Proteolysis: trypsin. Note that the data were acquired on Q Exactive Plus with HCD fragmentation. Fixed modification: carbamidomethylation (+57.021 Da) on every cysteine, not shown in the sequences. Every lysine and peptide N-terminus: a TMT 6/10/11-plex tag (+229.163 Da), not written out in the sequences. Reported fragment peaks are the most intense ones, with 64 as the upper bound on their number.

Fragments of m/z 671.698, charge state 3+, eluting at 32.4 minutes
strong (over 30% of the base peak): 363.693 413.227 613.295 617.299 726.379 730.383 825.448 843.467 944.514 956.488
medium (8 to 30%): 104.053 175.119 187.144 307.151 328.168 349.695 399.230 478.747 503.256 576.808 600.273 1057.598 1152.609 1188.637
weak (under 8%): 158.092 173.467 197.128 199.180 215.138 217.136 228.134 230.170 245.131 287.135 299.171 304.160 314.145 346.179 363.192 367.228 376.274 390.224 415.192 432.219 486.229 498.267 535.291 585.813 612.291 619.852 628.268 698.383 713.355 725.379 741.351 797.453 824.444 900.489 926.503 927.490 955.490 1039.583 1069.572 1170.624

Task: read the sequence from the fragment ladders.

In neutral form, the 3+ precursor at m/z 671.698 has a mass of 2012.072 Da.

y series, C-terminal residue first, counted from water plus a proton (19.018):
y1 175.119: +156.101 = R
y2 304.160: +129.041 = E
y3 432.219: +128.059 = Q
y4 503.256: +71.037 = A
y5 617.299: +114.043 = N
y6 730.383: +113.084 = L/I
y7 843.467: +113.084 = L/I
y8 944.514: +101.047 = T
y9 1057.598: +113.084 = L/I
y10 1188.637: +131.039 = M
Subtract the last y ion from the whole peptide (MH+): 824.44 = an unresolved gap

b ladder, read from the N-terminal end, beginning with a proton (1.007):
b1 367.228: +366.221 = H with the terminal +229.16
b2 498.267: +131.039 = M
b3 613.295: +115.028 = D
b4 726.379: +113.084 = L/I
b5 825.448: +99.069 = V
b6 956.488: +131.040 = M
b7 1069.572: +113.084 = L/I
b8 1170.624: +101.052 = T

The peptide that matches is HMDLVMLTLLNAQER, with a calculated mass of 2012.075 Da. The ladders do not distinguish L from I.

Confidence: firm
Labelled peaks:
104.05	immonium M
158.09	y1-NH3
175.12	y1
187.14	internal LT-CO
197.13	internal LT-H2O
215.14	internal LT
217.14	internal ML-CO
228.13	internal LN
230.17	intact tag
245.13	internal ML
287.14	y2-NH3
299.17	internal LNA
304.16	y2
307.15	b3²⁺
314.15	internal NAQ
328.17	internal MLT-H2O
346.18	internal MLT
363.69	b4²⁺
367.23	b1
413.23	b5²⁺
415.19	y3-NH3
432.22	y3
478.75	b6²⁺
486.23	y4-NH3
498.27	b2
503.26	y4
535.29	b7²⁺
576.81	b8-H2O²⁺
585.81	b8²⁺
600.27	y5-NH3
613.30	b3
617.30	y5
698.38	a4
713.36	y6-NH3
726.38	b4
730.38	y6
797.45	a5
825.45	b5
843.47	y7
926.50	y8-H2O
927.49	y8-NH3
944.51	y8
956.49	b6
1039.58	y9-H2O
1057.60	y9
1069.57	b7
1152.61	b8-H2O
1170.62	b8
1188.64	y10